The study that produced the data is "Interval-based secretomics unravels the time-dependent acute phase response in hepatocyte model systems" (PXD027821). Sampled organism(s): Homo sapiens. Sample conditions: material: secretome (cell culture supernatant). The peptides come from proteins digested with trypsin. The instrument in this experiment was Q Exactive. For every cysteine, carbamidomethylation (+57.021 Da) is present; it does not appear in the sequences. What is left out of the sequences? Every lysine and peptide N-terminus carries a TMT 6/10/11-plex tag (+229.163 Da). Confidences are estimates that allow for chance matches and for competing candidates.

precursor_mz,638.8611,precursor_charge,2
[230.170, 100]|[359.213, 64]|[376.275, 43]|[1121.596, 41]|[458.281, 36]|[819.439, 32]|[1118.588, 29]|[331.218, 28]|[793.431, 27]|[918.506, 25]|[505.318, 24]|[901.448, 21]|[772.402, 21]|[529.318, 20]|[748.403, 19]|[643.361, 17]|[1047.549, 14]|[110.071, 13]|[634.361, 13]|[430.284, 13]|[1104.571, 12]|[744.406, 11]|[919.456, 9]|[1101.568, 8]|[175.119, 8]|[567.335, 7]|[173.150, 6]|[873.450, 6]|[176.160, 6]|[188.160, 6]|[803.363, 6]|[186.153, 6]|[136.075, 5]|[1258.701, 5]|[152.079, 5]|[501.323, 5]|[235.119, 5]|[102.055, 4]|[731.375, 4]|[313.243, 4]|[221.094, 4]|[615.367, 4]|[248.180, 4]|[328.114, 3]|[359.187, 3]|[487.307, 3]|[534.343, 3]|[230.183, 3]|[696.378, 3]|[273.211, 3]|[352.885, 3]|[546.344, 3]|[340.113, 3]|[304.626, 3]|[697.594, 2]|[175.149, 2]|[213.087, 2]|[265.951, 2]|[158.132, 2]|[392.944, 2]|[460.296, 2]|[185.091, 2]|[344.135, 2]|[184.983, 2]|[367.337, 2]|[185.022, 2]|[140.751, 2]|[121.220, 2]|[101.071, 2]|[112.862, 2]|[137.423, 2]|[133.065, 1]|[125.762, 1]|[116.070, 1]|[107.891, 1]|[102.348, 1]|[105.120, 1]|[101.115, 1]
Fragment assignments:
- y1 +K, 376.275
- y2 +E, 505.318
- y3 +E, 634.361
- y4 +N, 748.403
- y5 +A, 819.439
- y6 +V, 918.506
- b1 +E, 359.213
- b2 +V, 458.281
- b3 +A, 529.318
- b4 +N, 643.361
- b5 +E, 772.402
- b6 +E, 901.448
- y2-H2O, 487.307
- y4-NH3, 731.375
- a1, 331.218
- a2, 430.284
- a3, 501.323
- a4, 615.367
- a5, 744.406
- a6, 873.450
- Imm-E, 102.055
- intact tag, 230.170
Proposed sequence: EVANEEK (almost certain)
Chemical formula: C49[13C]8H95N11[15N]2O19; Error: +0.0 ppm; Intensity explained: 63%; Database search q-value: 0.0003; Source protein: Rho guanine nucleotide exchange factor 18 (ARHGEF18, Q6ZSZ5); Residues: 743-749